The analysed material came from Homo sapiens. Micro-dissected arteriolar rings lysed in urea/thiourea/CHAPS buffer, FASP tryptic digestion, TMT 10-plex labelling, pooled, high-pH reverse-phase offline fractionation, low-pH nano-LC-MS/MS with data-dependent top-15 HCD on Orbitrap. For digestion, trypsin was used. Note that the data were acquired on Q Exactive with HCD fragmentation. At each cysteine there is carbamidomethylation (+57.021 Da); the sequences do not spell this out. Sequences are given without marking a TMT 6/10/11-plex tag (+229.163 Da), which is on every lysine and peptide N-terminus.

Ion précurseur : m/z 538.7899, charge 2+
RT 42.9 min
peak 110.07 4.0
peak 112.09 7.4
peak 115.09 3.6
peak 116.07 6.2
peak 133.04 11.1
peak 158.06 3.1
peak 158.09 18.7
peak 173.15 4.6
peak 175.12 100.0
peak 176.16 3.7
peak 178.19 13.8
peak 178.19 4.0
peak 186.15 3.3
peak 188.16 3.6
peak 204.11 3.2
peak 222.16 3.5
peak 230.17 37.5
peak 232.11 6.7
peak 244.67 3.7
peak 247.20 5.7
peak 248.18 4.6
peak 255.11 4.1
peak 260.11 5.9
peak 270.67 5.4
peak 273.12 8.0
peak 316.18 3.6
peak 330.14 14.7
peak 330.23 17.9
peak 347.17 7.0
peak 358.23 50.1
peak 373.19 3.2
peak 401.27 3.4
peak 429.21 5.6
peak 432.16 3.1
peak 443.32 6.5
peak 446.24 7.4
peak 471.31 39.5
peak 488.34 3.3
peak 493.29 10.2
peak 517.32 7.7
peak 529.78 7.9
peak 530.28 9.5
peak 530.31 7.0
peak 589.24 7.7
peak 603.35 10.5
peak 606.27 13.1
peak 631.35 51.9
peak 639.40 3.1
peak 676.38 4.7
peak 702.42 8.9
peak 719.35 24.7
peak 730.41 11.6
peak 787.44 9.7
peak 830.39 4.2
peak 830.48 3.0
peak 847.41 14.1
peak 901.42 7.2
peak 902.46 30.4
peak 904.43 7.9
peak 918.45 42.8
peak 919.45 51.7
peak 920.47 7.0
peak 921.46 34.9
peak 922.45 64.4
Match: QICVGDR (0.99)
Modifications: only the fixed ones; Elemental formula: C41[13C]4H78N13[15N]O14S; Monoisotopic mass: 1075.5647 Da; Precursor error: +0.5 ppm; Backbone bonds with an ion: 6 of 6; Organism: Homo sapiens; Measured neutral mass: 1075.565 Da; Order not fixed by the main ion series: none
Explained peaks:
175.12,y1+
347.17,y3+
446.24,y4+
606.27,y5+
719.35,y6+
358.23,b1+
471.31,b2+
631.35,b3+
730.41,b4+
787.44,b5+
902.46,b6+
158.09,y1-NH3+
273.12,y2-NH3+
330.14,y3-NH3+
429.21,y4-NH3+
589.24,y5-NH3+
330.23,a1+
443.32,a2+
603.35,a3+
702.42,a4+
529.78,precursor-H2O++
530.28,precursor-NH3++
232.11,internal-CV-CO
260.11,internal-CV
373.19,internal-ICV
432.16,internal-CVGD
112.09,imm. R-NH3
133.04,imm. C(cam)
230.17,whole tag